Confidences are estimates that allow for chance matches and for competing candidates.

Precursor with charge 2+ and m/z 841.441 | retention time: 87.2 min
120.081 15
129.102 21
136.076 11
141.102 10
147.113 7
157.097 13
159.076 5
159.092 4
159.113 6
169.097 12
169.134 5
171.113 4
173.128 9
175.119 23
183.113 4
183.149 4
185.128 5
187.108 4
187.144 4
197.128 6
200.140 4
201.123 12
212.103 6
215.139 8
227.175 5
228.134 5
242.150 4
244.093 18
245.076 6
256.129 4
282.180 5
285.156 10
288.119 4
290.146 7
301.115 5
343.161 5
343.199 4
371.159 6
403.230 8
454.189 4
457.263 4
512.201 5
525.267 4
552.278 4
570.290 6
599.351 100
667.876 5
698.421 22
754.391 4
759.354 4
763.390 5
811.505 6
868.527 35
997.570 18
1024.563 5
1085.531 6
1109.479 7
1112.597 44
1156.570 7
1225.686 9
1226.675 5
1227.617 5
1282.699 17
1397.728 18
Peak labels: y(1) (175.119); y(2) (290.146); y(3) (403.230); y(5) (599.351); y(6) (698.421); y(7) (811.505); y(8) (868.527); y(9) (997.570); y(10) (1112.597); y(11) (1225.686); y(12) (1282.699); y(13) (1397.728); y(14)++ (763.390); b(2) (157.097); b(3) (285.156); b(6) (570.290); y(14)-H2O++ (754.391); b(6)-H2O (552.278); a(2) (129.102); internal VP-CO (169.134); internal GL (171.113); internal VP (197.128); internal VQ-CO (200.140); internal VQ (228.134); internal QD (244.093); internal DE (245.076); internal QDG (301.115); internal VQD (343.161)
Best hit: GVQDGLDEGLVPVLDR (0.99)
Formula: C72H120N20O26; Theoretical neutral mass: 1680.8683 Da; Bonds covered: 13 of 15; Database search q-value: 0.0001; Order not fixed by the main ion series: G1-V2, P12-V13

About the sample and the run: The sample was obtained from Giardia lamblia ATCC 50803. Experimental condition: material: trophozoite cells; medium: TYI-S-33; strain: WB-C6; genotype: parental, metronidazole sensitive. Protein digestion was performed with trypsin. Measured on Q Exactive Plus (HCD).